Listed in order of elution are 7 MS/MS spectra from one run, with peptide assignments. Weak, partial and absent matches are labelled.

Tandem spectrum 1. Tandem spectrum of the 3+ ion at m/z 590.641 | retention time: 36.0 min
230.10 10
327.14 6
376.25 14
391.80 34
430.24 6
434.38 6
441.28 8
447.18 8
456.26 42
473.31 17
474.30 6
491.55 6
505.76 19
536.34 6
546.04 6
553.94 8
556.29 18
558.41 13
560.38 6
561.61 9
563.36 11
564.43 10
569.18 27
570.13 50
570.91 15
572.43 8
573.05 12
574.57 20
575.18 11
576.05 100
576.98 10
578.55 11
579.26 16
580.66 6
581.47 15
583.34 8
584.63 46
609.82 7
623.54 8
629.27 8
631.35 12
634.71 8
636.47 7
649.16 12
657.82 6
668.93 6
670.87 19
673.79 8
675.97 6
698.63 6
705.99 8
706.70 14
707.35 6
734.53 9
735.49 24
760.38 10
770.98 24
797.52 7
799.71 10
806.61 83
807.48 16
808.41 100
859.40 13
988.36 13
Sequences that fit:
- (tmt)-AEGAATEEEGTPK(tmt) with a sodium ion in place of a proton (+21.982 Da) (unlocalised) (strong)
Source protein: Brain acid soluble protein 1 (BASP1, P80723)
What each peak is:
230.10 10 ?
327.14 6 ?
376.25 14 y1
391.80 34 ?
430.24 6 b2
434.38 6 ?
441.28 8 ?
447.18 8 y6-H2O^2
456.26 42 y6^2
473.31 17 y2
474.30 6 y2+i
491.55 6 ?
505.76 19 b8^2
536.34 6 ?
546.04 6 ?
553.94 8 ?
556.29 18 ?
558.41 13 b4
560.38 6 ?
561.61 9 ?
563.36 11 ?
564.43 10 ?
569.18 27 ?
570.13 50 b9^2
570.91 15 ?
572.43 8 ?
573.05 12 ?
574.57 20 ?
575.18 11 ?
576.05 100 ?
576.98 10 ?
578.55 11 ?
579.26 16 ?
580.66 6 ?
581.47 15 ?
583.34 8 ?
584.63 46 precursor-H2O^3
609.82 7 ?
623.54 8 ?
629.27 8 b5
631.35 12 y4
634.71 8 ?
636.47 7 ?
649.16 12 b11^2
657.82 6 ?
668.93 6 ?
670.87 19 y11^2
673.79 8 ?
675.97 6 ?
698.63 6 ?
705.99 8 ?
706.70 14 ?
707.35 6 ?
734.53 9 ?
735.49 24 y12^2
760.38 10 y5
770.98 24 ?
797.52 7 ?
799.71 10 ?
806.61 83 ?
807.48 16 ?
808.41 100 ?
859.40 13 b7
988.36 13 ?

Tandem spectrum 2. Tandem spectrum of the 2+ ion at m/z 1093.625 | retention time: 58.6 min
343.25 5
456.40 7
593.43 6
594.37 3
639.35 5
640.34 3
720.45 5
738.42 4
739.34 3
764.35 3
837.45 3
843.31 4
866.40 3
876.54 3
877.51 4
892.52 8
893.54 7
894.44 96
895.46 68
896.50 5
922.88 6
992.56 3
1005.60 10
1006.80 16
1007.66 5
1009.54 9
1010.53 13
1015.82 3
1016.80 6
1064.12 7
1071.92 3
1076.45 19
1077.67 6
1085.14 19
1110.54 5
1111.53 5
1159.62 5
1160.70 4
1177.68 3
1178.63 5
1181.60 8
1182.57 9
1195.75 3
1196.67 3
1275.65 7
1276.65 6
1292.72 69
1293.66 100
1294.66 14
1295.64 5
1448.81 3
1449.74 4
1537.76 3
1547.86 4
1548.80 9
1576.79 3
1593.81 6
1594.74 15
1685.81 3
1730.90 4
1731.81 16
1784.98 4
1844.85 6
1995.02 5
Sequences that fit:
- (tmt)-IIHGNQIATN(deam)GVVHVIDR (very strong)
Modifications: a TMT 6/10/11-plex tag on the N-terminus and deamidation on N10; Monoisotopic mass: 2185.2170 Da; Bond coverage: 13 of 17; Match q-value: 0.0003; Source protein: Periostin (POSTN, Q15063)
What each peak is:
343.25 5 b1
456.40 7 b2
593.43 6 b3
594.37 3 ?
639.35 5 y5
640.34 3 ?
720.45 5 y6-H2O
738.42 4 y6
739.34 3 ?
764.35 3 b5
837.45 3 y7
843.31 4 ?
866.40 3 ?
876.54 3 y8-H2O
877.51 4 y8-NH3
892.52 8 b6
893.54 7 ?
894.44 96 y8
895.46 68 y8+i
896.50 5 ?
922.88 6 ?
992.56 3 y9-NH3
1005.60 10 b7
1006.80 16 b17^2
1007.66 5 ?
1009.54 9 y9
1010.53 13 ?
1015.82 3 ?
1016.80 6 ?
1064.12 7 ?
1071.92 3 ?
1076.45 19 b8
1077.67 6 ?
1085.14 19 ?
1110.54 5 y10
1111.53 5 ?
1159.62 5 b9-H2O
1160.70 4 ?
1177.68 3 b9
1178.63 5 ?
1181.60 8 y11
1182.57 9 ?
1195.75 3 ?
1196.67 3 ?
1275.65 7 b10-NH3
1276.65 6 ?
1292.72 69 b10
1293.66 100 ?
1294.66 14 y12
1295.64 5 y12+i
1448.81 3 b12
1449.74 4 ?
1537.76 3 ?
1547.86 4 b13
1548.80 9 ?
1576.79 3 y15-NH3
1593.81 6 y15
1594.74 15 ?
1685.81 3 ?
1730.90 4 y16
1731.81 16 ?
1784.98 4 ?
1844.85 6 ?
1995.02 5 b17-NH3

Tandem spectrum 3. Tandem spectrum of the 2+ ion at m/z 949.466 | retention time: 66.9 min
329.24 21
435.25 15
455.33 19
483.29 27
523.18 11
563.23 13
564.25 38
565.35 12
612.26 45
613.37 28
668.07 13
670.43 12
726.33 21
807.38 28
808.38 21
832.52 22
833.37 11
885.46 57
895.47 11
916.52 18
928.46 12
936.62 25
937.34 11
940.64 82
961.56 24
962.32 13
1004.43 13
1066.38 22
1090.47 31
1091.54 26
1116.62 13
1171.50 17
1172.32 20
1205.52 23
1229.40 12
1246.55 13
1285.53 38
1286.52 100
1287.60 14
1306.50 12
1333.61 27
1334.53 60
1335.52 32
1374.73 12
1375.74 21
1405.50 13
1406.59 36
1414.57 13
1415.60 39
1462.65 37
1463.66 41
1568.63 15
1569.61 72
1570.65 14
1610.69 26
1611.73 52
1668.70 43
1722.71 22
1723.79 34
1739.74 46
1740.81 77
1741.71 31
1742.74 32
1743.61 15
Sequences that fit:
- (tmt)-GPVEGYEEN(deam)EEFLR (strong)
Modifications: a TMT 6/10/11-plex tag on the N-terminus and deamidation on N9; Monoisotopic mass: 1896.8944 Da; Bond coverage: 12 of 13; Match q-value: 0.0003; Source protein: Multifunctional methyltransferase subunit TRM112-like protein (TRMT112, Q9UI30)
What each peak is:
329.24 21 ?
435.25 15 y3
455.33 19 a3
483.29 27 b3
523.18 11 ?
563.23 13 ?
564.25 38 y4
565.35 12 y4+i
612.26 45 b4
613.37 28 ?
668.07 13 ?
670.43 12 ?
726.33 21 ?
807.38 28 ?
808.38 21 y6
832.52 22 b6
833.37 11 b6+i
885.46 57 ?
895.47 11 ?
916.52 18 ?
928.46 12 ?
936.62 25 ?
937.34 11 y7
940.64 82 precursor-H2O^2
961.56 24 b7
962.32 13 ?
1004.43 13 ?
1066.38 22 y8
1090.47 31 b8
1091.54 26 b8+i
1116.62 13 ?
1171.50 17 ?
1172.32 20 ?
1205.52 23 b9
1229.40 12 y9
1246.55 13 ?
1285.53 38 ?
1286.52 100 y10
1287.60 14 y10+i
1306.50 12 ?
1333.61 27 ?
1334.53 60 b10
1335.52 32 b10+i
1374.73 12 ?
1375.74 21 ?
1405.50 13 ?
1406.59 36 ?
1414.57 13 ?
1415.60 39 y11
1462.65 37 ?
1463.66 41 b11
1568.63 15 ?
1569.61 72 ?
1570.65 14 ?
1610.69 26 b12
1611.73 52 y13
1668.70 43 ?
1722.71 22 ?
1723.79 34 b13
1739.74 46 ?
1740.81 77 ?
1741.71 31 ?
1742.74 32 ?
1743.61 15 ?

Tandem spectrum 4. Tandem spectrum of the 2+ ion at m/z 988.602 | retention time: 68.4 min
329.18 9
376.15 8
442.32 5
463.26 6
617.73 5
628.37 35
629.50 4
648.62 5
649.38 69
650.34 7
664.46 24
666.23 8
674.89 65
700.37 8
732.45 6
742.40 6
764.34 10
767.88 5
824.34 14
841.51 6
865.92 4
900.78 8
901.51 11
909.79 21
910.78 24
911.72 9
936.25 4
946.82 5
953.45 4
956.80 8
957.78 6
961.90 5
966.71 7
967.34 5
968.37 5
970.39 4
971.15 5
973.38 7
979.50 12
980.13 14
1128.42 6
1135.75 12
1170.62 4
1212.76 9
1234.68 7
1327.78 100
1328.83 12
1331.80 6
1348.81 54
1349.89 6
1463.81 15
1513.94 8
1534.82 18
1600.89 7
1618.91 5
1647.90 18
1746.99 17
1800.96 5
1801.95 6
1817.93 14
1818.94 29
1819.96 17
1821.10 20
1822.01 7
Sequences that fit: no confident match

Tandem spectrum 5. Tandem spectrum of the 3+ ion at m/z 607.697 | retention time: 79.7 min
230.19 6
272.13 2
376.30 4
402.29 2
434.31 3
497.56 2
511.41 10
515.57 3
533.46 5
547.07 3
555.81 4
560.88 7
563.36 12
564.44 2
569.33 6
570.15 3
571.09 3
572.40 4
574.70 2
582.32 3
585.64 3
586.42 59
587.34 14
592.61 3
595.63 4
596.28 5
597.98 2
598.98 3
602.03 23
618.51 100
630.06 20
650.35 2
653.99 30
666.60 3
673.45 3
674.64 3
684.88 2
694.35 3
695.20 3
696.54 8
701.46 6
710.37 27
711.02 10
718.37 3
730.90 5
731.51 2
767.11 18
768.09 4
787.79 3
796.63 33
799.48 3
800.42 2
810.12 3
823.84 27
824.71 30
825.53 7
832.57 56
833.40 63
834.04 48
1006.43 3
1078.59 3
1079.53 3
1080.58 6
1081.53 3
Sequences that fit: not identified

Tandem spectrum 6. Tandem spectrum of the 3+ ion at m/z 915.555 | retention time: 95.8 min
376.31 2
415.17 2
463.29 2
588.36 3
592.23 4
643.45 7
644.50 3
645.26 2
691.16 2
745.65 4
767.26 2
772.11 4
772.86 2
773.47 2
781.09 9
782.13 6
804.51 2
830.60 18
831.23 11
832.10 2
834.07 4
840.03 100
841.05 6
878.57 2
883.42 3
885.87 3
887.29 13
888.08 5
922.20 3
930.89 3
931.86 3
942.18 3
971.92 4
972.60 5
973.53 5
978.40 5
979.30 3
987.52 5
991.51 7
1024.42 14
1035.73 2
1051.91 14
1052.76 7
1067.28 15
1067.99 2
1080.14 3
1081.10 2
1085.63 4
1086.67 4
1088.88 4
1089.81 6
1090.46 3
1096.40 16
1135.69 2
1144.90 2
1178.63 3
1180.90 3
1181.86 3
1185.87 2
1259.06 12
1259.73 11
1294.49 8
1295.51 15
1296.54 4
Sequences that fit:
- (tmt)-C(cam)TLAE(me)K(tmt)LGGSAVISLEGK(tmt)PL (moderate)
What each peak is:
376.31 2 ?
415.17 2 ?
463.29 2 a2
588.36 3 ?
592.23 4 ?
643.45 7 y4
644.50 3 y4+i
645.26 2 ?
691.16 2 ?
745.65 4 b10^2
767.26 2 ?
772.11 4 ?
772.86 2 ?
773.47 2 ?
781.09 9 b11^2
782.13 6 ?
804.51 2 ?
830.60 18 b12^2
831.23 11 ?
832.10 2 ?
834.07 4 ?
840.03 100 ?
841.05 6 ?
878.57 2 ?
883.42 3 ?
885.87 3 ?
887.29 13 b13^2
888.08 5 ?
922.20 3 ?
930.89 3 ?
931.86 3 ?
942.18 3 ?
971.92 4 ?
972.60 5 y7
973.53 5 ?
978.40 5 ?
979.30 3 ?
987.52 5 ?
991.51 7 ?
1024.42 14 ?
1035.73 2 y16^2
1051.91 14 b16^2
1052.76 7 ?
1067.28 15 ?
1067.99 2 ?
1080.14 3 b17^2
1081.10 2 ?
1085.63 4 y8
1086.67 4 ?
1088.88 4 ?
1089.81 6 ?
1090.46 3 ?
1096.40 16 ?
1135.69 2 ?
1144.90 2 ?
1178.63 3 ?
1180.90 3 ?
1181.86 3 ?
1185.87 2 ?
1259.06 12 b18^2
1259.73 11 ?
1294.49 8 ?
1295.51 15 ?
1296.54 4 ?

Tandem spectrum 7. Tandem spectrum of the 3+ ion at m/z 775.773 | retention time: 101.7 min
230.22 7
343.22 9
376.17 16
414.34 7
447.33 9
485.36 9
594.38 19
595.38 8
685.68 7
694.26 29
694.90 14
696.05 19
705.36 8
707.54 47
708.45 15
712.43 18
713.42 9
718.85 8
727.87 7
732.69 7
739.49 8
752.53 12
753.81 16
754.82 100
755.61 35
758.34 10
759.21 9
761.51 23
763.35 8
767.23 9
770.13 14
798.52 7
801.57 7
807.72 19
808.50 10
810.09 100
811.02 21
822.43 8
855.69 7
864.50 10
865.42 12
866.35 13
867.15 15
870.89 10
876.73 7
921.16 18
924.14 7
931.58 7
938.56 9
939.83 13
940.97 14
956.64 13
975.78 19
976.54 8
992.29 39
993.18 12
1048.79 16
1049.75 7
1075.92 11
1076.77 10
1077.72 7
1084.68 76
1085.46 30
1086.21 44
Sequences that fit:
- (tmt)-LAALNPESNTAGLDIFAK(tmt) with a sodium ion in place of a proton (+21.982 Da) (unlocalised) (strong)
Source protein: Chloride intracellular channel protein 1 (CLIC1, O00299)
What each peak is:
230.22 7 ?
343.22 9 b1
376.17 16 y1
414.34 7 b2
447.33 9 y2
485.36 9 b3
594.38 19 y3
595.38 8 y3+i
685.68 7 ?
694.26 29 ?
694.90 14 ?
696.05 19 ?
705.36 8 ?
707.54 47 y4
708.45 15 y4+i
712.43 18 b5
713.42 9 b5+i
718.85 8 ?
727.87 7 ?
732.69 7 ?
739.49 8 ?
752.53 12 ?
753.81 16 ?
754.82 100 ?
755.61 35 ?
758.34 10 ?
759.21 9 ?
761.51 23 ?
763.35 8 ?
767.23 9 ?
770.13 14 precursor-H2O^3
798.52 7 y13-H2O^2
801.57 7 ?
807.72 19 y13^2
808.50 10 ?
810.09 100 b14^2
811.02 21 ?
822.43 8 ?
855.69 7 ?
864.50 10 y14^2
865.42 12 ?
866.35 13 b15^2
867.15 15 ?
870.89 10 ?
876.73 7 ?
921.16 18 y15^2
924.14 7 ?
931.58 7 ?
938.56 9 b7
939.83 13 b16^2
940.97 14 ?
956.64 13 y16^2
975.78 19 b17^2
976.54 8 ?
992.29 39 y17^2
993.18 12 ?
1048.79 16 ?
1049.75 7 ?
1075.92 11 ?
1076.77 10 ?
1077.72 7 ?
1084.68 76 ?
1085.46 30 ?
1086.21 44 ?

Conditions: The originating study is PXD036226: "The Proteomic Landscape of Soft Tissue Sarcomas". Sample: Homo sapiens. Experimental condition: material: formalin-fixed paraffin-embedded tumour tissue; clinical group: soft tissue sarcoma; mixed: 10 sarcoma patient samples plus pooled reference; fraction: high-pH fraction 04. The digest was prepared with trypsin. Mass spectrometer Orbitrap Fusion Lumos, fragmentation CID. Fragment tolerance: 0.5 m/z.